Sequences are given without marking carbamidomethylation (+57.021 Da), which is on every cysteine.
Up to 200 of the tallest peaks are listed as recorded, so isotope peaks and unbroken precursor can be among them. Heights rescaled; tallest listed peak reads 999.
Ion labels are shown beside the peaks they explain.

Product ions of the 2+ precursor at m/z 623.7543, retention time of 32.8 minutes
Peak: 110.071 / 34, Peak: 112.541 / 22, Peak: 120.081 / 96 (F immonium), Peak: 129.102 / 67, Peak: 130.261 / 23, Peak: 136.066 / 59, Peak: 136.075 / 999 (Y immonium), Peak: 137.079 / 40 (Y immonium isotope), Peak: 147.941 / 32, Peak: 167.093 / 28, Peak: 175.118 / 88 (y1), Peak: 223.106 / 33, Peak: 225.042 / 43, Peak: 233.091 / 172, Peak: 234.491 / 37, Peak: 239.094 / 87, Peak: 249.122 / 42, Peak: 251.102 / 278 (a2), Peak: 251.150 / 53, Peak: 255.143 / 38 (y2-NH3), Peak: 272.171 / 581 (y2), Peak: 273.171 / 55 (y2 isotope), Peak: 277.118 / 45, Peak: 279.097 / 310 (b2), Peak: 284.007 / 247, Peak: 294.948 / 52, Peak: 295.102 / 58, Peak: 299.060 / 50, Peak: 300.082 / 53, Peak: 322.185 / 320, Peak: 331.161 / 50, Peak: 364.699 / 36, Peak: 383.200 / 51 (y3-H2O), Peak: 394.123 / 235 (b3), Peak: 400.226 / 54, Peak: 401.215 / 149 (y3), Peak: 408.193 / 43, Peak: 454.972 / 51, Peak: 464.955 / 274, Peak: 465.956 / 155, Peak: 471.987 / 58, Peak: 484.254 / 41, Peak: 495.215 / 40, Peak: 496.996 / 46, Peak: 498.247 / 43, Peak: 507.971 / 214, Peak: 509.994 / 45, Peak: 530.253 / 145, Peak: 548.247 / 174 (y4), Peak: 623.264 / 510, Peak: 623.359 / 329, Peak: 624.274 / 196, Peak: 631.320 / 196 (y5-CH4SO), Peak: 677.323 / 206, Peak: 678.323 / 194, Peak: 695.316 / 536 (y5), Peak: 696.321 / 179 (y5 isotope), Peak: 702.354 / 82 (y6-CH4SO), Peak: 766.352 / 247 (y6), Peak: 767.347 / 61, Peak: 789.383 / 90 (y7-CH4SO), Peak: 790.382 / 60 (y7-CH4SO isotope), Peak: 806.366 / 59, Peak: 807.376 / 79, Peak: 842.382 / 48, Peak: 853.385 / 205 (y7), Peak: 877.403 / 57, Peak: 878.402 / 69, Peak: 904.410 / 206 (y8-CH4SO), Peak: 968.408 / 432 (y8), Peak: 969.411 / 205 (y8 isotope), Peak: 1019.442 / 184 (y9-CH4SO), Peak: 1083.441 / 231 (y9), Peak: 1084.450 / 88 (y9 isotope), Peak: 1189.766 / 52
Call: YDDSAFM[Oxidation]EPR (confidence 0.99)
Modified residues: oxidation on M7
Error: -2.5 ppm
Matched intensity: 56%
Stretches of unproven order: none

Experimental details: The sample analysed here came from Homo sapiens. Note that fragmentation was by HCD.